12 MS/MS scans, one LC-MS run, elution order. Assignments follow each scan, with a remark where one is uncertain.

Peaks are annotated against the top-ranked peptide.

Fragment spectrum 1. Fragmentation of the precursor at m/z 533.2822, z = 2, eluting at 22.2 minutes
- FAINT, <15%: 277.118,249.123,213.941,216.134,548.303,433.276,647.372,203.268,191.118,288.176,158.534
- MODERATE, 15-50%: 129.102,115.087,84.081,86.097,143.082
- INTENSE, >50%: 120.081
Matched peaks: 433.276 [y4]; 548.303 [y5]; 647.372 [y6]; 143.082 [b2]; 129.102 [y1-H2O]; 115.087 [a2]; 216.134 [int. SK]; 249.123 [int. FE-CO]; 277.118 [int. FE]; 84.081 [immonium K-NH3]; 120.081 [immonium F]
Suggested sequence: AAFEVDASKK [0.90]

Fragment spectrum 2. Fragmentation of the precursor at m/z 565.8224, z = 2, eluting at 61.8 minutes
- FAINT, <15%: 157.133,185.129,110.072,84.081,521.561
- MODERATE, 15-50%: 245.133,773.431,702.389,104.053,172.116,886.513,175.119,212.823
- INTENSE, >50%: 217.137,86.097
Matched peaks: 175.119 [y1]; 702.389 [y7]; 773.431 [y8]; 886.513 [y9]; 245.133 [b2]; 217.137 [a2]; 157.133 [int. LA-CO]; 185.129 [int. LA]; 86.097 [immonium L/I]; 104.053 [immonium M]
Suggested sequence: MLLAGTANLAR [0.90]

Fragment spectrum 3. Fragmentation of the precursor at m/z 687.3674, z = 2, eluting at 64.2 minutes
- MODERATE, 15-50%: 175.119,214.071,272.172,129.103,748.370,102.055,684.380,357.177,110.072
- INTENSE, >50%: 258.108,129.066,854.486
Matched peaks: 175.119 [y1]; 129.066 [b2]; 258.108 [b3]; 357.177 [b4]; 684.380 [y8-CH4SO]; 854.486 [y10-CH4SO]; 102.055 [immonium E]
Suggested sequence: AGEVVGIAGLM(+15.99)GAGR [0.90]

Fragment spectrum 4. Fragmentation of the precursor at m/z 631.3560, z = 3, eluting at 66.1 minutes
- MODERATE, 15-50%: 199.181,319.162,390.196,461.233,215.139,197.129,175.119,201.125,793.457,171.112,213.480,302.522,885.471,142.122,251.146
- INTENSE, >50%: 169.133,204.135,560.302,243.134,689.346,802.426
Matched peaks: 204.135 [y2]; 319.162 [y3]; 390.196 [y4]; 461.233 [y5]; 560.302 [y6]; 689.346 [y7]; 802.426 [y8]; 793.457 [b7]; 199.181 [a2]; 169.133 [int. PV-CO]; 171.112 [int. VA]; 197.129 [int. PV]; 215.139 [int. IE-CO]; 243.134 [int. IE]
Suggested sequence: LILHTTNTPVIEVAADGK [0.90]

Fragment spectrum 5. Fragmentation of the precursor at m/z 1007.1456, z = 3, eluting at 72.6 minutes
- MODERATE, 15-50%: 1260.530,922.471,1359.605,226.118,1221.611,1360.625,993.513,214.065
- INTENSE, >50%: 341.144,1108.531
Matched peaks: 922.471 [y8]; 993.513 [y9]; 1108.531 [y10]; 1221.611 [y11]; 1260.530 [b11]; 1359.605 [b12]; 226.118 [int. PQ]; 341.144 [int. PQD]
Suggested sequence: YNGMNHVESVEVPQDVLDAGYAEQARK [0.60]

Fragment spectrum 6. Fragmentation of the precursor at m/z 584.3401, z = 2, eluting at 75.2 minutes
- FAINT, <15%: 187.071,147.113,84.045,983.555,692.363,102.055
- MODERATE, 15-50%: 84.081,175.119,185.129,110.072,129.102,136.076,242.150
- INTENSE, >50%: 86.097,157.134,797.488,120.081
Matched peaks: 175.119 [y1]; 797.488 [y7]; 983.555 [y9]; 185.129 [b2]; 242.150 [b3]; 157.134 [a2]; 187.071 [int. GE]; 84.045 [immonium E-H2O]; 86.097 [immonium L/I]; 102.055 [immonium E]
Suggested sequence: ALGEPGELLIR [0.90]

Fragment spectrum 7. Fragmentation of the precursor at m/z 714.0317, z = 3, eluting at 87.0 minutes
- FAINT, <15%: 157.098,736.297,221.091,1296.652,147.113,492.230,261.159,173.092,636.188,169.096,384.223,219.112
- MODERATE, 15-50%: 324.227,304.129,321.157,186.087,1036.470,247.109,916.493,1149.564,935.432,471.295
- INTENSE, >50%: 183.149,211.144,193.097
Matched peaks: 147.113 [y1]; 492.230 [y4]; 736.297 [y6]; 935.432 [y8]; 1036.470 [y9]; 1149.564 [y10]; 186.087 [b3]; 324.227 [int. PIL]; 471.295 [int. PILF]
Suggested sequence: GAGYTAPILFLTAKDETEDK [0.90]

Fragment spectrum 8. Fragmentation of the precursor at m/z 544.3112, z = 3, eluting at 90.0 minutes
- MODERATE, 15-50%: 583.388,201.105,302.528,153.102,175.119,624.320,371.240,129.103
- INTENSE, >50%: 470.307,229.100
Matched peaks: 175.119 [y1]; 371.240 [y3]; 470.307 [y4]; 583.388 [y5]; 624.320 [b5]; 201.105 [int. PM-CO]; 229.100 [int. PM]
Suggested sequence: MLHELPVPMIVVPR [0.90]

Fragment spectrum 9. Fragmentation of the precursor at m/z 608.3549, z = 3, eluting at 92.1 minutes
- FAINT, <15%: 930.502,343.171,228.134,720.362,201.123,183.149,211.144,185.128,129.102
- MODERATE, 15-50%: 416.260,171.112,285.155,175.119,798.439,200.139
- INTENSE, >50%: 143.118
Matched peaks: 175.119 [y1]; 416.260 [y4]; 798.439 [y8]; 171.112 [b2]; 285.155 [b3]; 143.118 [a2]; 183.149 [int. PI-CO]; 185.128 [int. LA]; 200.139 [int. IN-CO]; 201.123 [int. LS]; 211.144 [int. PI]; 228.134 [int. IN]
Suggested sequence: GINLSLLASRPIGDALGR [0.90]

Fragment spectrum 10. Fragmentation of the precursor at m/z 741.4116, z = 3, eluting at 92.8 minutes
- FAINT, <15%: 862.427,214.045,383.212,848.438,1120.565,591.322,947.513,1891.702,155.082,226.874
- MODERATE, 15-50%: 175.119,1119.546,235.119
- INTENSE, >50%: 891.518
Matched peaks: 175.119 [y1]; 383.212 [y3]; 891.518 [y8]; 591.322 [b6]; 848.438 [b8]; 947.513 [b9]; 1119.546 [b11]; 155.082 [int. PG]; 235.119 [int. PH]
Suggested sequence: TGVPHVWAVGDIVPGLQLAHR [0.90]

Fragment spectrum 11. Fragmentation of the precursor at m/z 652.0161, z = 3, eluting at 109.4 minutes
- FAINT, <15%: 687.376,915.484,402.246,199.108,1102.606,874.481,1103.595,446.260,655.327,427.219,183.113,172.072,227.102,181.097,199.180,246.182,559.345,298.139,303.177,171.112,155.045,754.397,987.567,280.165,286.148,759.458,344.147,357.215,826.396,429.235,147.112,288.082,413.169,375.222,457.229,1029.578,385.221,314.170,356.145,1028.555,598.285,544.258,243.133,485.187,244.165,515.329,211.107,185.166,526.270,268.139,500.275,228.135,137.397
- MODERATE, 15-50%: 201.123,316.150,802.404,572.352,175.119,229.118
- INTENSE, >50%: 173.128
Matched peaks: 175.119 [y1]; 303.177 [y2]; 402.246 [y3]; 515.329 [y4]; 572.352 [y5]; 687.376 [y6]; 802.404 [y7]; 915.484 [y8]; 172.072 [b2]; 598.285 [b6]; 826.396 [b8]; 286.148 [y2-NH3]; 385.221 [y3-NH3]; 155.045 [b2-NH3]; 288.082 [int. DDG]; 344.147 [int. LDD]; 427.219 [int. PTVE]; 457.229 [int. VEVE]; 655.327 [int. PTVEVE]
Suggested sequence: GNPTVEVEVLLDDGIVQR at M+1 [0.90]
Looks chimeric with: SLDLDSIIAEVK (2+), giving 147.112 [y1]; 201.123 [b2]; 246.182 [y2]; 316.150 [b3]; 375.222 [y3]; 429.235 [b4]; 446.260 [y4]; 544.258 [b5]; 559.345 [y5]; 759.458 [y7]; 874.481 [y8]; 987.567 [y9]

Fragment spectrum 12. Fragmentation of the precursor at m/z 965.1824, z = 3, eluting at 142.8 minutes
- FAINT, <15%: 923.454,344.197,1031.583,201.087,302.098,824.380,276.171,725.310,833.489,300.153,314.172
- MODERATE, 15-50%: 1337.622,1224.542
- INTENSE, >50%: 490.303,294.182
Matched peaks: 294.182 [y2]; 490.303 [y4]; 1031.583 [y10]; 725.310 [b8]; 824.380 [b9]; 923.454 [b10]; 1224.542 [b13]; 1337.622 [b14]; 276.171 [y2-H2O]; 201.087 [int. AE]; 300.153 [int. EGL]; 302.098 [int. DEG]; 344.197 [int. PVF]
Suggested sequence: SGDVASHAVVDEGLIAEVLAQATGIPVFK [0.90]

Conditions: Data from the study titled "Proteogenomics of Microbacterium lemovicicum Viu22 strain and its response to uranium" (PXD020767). The sample under study is from Microbacterium sp. LEw-1055. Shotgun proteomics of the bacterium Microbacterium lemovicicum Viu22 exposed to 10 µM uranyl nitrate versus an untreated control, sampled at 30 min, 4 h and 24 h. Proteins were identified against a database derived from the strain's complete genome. Conditions of this sample: strain: Viu22. The peptides result from digestion with trypsin. Instrument for these spectra: Q Exactive HF.